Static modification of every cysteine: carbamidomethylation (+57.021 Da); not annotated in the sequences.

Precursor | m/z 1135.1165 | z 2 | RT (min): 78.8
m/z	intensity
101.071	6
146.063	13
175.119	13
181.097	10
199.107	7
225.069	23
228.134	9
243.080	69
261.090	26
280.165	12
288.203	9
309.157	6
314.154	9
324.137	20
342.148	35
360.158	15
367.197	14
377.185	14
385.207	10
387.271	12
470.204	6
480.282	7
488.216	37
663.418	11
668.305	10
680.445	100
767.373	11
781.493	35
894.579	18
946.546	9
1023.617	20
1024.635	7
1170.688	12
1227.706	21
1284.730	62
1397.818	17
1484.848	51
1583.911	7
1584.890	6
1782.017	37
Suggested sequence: [+42.0106]-MSVQPTVSLGGFEITPPVVLR (0.85); alternatively another sequence or form (0.15)
Molecular formula: C103H169N25O30S
Annotated peaks:
101.071	6	Imm-Q
146.063	13	a1
175.119	13	y1
181.097	10	internal PT-H2O
199.107	7	internal PT
225.069	23	n/a
228.134	9	internal VQ
243.080	69	b2-H2O
261.090	26	b2
280.165	12	n/a
288.203	9	y2
309.157	6	n/a
314.154	9	n/a
324.137	20	n/a
342.148	35	b3-H2O
360.158	15	b3
367.197	14	n/a
377.185	14	n/a
385.207	10	internal PTVS
387.271	12	y3
470.204	6	b4-H2O
480.282	7	n/a
488.216	37	b4
663.418	11	y6-NH3
668.305	10	b6-H2O
680.445	100	y6
767.373	11	b7-H2O
781.493	35	y7
894.579	18	y8
946.546	9	n/a
1023.617	20	y9
1024.635	7	n/a
1170.688	12	y10
1227.706	21	y11
1284.730	62	y12
1397.818	17	y13
1484.848	51	y14
1583.911	7	y15
1584.890	6	n/a
1782.017	37	y17

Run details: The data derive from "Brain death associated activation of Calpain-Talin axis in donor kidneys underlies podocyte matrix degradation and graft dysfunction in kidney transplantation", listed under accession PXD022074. The biological source of the sample is Homo sapiens. Recorded for this sample: run type: fraction series; material: kidney cortex biopsy, pooled; fraction: gel slice 16. The digesting enzyme was trypsin. The data come from Q Exactive HF.